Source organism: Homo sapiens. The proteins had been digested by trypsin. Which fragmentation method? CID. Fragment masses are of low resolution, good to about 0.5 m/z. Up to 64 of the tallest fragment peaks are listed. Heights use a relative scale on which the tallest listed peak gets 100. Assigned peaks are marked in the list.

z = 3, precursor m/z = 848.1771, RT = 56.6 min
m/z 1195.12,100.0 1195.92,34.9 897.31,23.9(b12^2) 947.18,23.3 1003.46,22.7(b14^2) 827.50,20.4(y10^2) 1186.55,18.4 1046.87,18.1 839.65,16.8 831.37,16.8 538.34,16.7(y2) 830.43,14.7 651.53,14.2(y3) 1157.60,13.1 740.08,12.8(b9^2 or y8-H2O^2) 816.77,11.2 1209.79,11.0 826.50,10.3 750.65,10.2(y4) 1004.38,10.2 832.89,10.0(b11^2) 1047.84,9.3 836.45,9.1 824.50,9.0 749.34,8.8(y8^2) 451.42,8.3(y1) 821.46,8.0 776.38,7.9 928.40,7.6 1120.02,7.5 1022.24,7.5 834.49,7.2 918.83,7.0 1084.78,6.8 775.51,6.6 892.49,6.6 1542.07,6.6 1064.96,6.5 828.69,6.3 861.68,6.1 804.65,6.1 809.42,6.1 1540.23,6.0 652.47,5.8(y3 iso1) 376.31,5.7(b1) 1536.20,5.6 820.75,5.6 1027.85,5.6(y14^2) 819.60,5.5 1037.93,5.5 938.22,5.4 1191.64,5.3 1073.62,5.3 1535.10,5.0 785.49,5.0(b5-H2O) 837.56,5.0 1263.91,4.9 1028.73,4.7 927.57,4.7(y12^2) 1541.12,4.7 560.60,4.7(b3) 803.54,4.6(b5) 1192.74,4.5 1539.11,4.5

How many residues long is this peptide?
A total of 16 residues.

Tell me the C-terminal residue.
Residue: lysine (K).

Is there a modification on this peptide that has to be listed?
Yes, specifically a TMTpro tag on the N-terminus, a TMTpro tag on K9 and a TMTpro tag on K16.

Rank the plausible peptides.
1. [+304.2071]-ALAENSGVK[+304.2071]ANEVISK[+304.2071]: firm, 99%

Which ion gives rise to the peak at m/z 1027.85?
m/z: 1027.85 | Ion: y14^2 | Description: the last 14 residues (AENSGVKANEVISK), charge 2+

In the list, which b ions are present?
b1, b3, b5, b11, b12 and b14.